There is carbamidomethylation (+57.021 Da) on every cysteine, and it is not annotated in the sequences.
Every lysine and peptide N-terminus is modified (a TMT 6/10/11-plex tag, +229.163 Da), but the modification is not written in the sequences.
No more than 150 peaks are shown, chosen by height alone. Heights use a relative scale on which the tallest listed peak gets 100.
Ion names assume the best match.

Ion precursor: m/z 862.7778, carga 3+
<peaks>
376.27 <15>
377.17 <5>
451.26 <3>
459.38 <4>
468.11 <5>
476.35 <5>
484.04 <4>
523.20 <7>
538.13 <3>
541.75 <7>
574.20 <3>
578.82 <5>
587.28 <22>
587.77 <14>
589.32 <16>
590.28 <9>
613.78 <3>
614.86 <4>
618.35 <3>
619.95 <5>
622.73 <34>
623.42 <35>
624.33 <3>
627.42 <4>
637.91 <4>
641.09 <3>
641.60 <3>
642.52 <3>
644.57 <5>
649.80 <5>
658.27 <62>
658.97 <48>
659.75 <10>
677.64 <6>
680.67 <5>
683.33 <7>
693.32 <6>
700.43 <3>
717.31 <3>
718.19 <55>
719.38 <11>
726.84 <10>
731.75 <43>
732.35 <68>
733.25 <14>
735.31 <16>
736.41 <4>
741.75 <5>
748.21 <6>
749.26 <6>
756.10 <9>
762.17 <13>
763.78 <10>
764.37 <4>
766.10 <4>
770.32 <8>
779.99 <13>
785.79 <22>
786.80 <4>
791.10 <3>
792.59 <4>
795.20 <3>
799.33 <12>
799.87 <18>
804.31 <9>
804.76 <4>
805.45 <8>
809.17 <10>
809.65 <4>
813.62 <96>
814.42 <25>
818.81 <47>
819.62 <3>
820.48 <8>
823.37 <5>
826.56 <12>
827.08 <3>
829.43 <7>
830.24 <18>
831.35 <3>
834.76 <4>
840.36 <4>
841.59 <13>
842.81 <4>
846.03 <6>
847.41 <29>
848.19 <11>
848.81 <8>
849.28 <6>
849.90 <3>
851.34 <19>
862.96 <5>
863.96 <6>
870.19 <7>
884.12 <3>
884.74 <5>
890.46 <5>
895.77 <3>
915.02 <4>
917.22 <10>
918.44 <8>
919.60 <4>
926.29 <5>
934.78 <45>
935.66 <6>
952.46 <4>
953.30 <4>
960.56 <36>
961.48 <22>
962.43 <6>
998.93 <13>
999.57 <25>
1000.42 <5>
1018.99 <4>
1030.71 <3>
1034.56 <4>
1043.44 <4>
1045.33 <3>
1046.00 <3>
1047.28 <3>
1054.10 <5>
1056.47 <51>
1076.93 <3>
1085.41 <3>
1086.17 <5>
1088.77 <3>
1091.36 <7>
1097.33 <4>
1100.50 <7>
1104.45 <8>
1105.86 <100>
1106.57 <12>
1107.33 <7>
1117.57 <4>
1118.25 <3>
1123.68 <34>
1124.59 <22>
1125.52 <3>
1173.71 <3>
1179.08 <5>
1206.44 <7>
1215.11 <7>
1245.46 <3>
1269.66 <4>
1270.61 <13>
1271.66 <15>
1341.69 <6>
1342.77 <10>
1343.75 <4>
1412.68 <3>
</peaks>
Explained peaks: y1 (376.27); y3 (589.32); y4 (718.19); y5 (847.41); y6 (960.56); y7 (1123.68); y8 (1270.61); y9 (1341.69); y10 (1412.68); b4 (693.32); b6 (917.22); b8²⁺ (587.28); b9²⁺ (622.73); b10²⁺ (658.27); b11²⁺ (732.35); b12²⁺ (813.62); b14²⁺ (934.78); b15²⁺ (998.93); b16²⁺ (1056.47); b17²⁺ (1105.86); y7-NH3 (1106.57); b12-H2O²⁺ (804.31); y1 iso1 (377.17); y4 iso1 (719.38); y6 iso1 (961.48); y7 iso1 (1124.59)
Possible peptides:
1. YGENSHQQAAFYIEENVK as its M+1 isotope	0.80
2. YGENSHQQ(+0.98)AAFYIEENVK	0.05
A deamidated peptide is hard to tell from a heavier isotope of the unmodified one.
Source protein: Bifunctional purine biosynthesis protein PurH (purH, Q8X611)
Protein positions: 228-245
Taxon: Escherichia coli
Precursor neutral mass: 2585.312 Da (M+1 peak)

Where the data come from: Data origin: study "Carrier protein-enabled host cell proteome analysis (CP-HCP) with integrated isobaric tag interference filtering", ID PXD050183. In terms of species, the sample is from Escherichia coli. Experimental condition: strain: DH5-alpha; material: cell lysate digest; medium: LB broth. Peptides were produced with trypsin as the protease. Peptides were fragmented with CID and the spectra were recorded on Orbitrap Fusion. Fragment m/z values are accurate only to about 0.5.